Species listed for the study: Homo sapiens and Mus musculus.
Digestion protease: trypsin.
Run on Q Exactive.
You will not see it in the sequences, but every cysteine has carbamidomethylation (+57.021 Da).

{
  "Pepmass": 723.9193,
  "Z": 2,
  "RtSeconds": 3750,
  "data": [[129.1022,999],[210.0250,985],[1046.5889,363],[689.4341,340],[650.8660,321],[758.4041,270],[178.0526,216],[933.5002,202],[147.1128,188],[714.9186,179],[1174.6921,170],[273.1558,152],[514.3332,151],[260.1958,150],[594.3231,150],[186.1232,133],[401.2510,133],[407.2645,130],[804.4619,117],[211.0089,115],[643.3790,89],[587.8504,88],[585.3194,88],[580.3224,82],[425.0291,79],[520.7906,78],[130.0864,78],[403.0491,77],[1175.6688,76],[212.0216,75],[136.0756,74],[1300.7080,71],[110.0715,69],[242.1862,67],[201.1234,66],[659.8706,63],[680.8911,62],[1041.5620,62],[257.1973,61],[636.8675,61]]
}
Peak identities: y1 147.11; y2 260.20; y3 407.26; y6 689.43; y7 804.46; y8 933.50; y9 1046.59; y10 1174.69; y10(2+) 587.85; b3 273.16; b4 401.25; b5 514.33; b6 643.38; b7 758.40; b10(2+) 520.79; b11(2+) 594.32; b12(2+) 650.87; y1-H2O 129.10; y1-NH3 130.09; y2-H2O 242.19; b11-H2O(2+) 585.32; prec-H2O(2+) 714.92; int(GK) 186.12; int(KK) 257.20
Ranking:
#1 SGKKLEDGPKFLK	0.99
Mods: none; Formula: C66H111N17O19; Matched intensity: 68%; Bond coverage: 8 of 12; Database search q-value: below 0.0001; Neutral mass: 1445.824 Da; Stretches of unproven order: S1-K3, G8-K10